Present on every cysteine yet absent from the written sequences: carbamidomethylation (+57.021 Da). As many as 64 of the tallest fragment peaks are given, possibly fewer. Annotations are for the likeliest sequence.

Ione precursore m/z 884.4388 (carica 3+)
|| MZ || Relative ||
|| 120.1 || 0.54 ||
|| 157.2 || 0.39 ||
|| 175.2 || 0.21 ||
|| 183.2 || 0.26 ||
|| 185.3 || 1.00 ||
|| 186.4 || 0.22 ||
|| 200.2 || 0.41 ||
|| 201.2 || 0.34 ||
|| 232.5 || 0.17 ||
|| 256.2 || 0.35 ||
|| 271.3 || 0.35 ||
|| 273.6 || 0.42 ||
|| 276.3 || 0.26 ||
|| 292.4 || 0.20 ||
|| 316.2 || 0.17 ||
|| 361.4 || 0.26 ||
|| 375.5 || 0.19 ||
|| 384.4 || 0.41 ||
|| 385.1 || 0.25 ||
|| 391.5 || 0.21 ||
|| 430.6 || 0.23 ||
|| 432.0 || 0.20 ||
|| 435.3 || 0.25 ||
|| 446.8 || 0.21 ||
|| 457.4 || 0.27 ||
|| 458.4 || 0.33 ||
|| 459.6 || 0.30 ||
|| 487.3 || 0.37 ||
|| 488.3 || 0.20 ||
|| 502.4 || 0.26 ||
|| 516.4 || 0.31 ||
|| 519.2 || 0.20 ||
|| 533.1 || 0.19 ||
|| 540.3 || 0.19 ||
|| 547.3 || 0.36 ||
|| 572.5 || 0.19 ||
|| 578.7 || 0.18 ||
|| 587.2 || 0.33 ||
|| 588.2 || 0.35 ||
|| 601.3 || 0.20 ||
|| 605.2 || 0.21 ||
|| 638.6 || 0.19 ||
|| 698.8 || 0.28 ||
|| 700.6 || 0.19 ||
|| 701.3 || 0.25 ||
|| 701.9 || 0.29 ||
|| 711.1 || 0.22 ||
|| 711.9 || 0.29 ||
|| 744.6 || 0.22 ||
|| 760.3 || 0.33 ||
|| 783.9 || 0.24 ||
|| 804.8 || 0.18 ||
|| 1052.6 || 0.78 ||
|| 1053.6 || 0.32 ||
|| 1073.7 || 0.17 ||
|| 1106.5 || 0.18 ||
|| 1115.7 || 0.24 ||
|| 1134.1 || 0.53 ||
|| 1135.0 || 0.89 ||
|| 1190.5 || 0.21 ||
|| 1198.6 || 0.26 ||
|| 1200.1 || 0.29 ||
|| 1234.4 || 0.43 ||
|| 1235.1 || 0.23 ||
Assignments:
y1 +R: 175.2
y5: 487.3
y13++: 701.9
y20++: 1052.6
y21++ +Y: 1134.1
y22++ +Q(+0.98): 1198.6
y23++ +A: 1234.4
b2 +LA: 185.3
b3 +A: 256.2
b6 +Q(+0.98)YG: 605.2
y3-NH3: 316.2
b6-H2O: 587.2
a2 or y1-H2O: 157.2
immonium F: 120.1
Candidates, best first:
  LAAQ(+0.98)YGALVFVDECHATGFLGPTGR (good, 85%)
  LAAQYGALVFVDECHATGFLGPTGR picked at isotope +1 (speculative, 10%)
The extra dalton could be deamidation or an isotope peak.
PTMs: deamidation on Q4
Molecular formula: C119H179N31O36S
Precursor mass error: +3.6 ppm
Share of listed intensity explained: 31%
Bond coverage: 8 of 24
Observed mass: 2650.295 Da
Order not shown by the fragments: L1-A2, A7-D12, E13-L20, G21-G24

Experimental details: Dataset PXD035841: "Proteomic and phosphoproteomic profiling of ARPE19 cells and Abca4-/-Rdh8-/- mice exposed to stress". Species in the dataset: Homo sapiens and Mus musculus. Recorded for this sample: genotype: Abca4-/-Rdh8-/- double knockout; material: retina. Protease used: trypsin. Which instrument and fragmentation? Orbitrap Fusion Lumos and HCD. The fragment scans are low resolution (about ±0.5 m/z).